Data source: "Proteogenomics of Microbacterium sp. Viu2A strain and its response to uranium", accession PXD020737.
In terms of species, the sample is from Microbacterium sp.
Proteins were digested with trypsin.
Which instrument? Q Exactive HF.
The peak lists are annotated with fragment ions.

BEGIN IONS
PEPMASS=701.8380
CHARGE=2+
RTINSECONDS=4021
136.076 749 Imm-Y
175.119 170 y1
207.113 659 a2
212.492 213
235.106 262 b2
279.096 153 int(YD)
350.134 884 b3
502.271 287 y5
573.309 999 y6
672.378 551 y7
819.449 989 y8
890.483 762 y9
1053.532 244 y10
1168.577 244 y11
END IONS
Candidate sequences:
#1 AYDYAFVAGQAAR (prob. 0.90)
Chemical formula: C64H91N17O19; Calculated mass: 1401.6677 Da; Matched intensity: 97%; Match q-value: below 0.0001; Observed mass: 1401.661 Da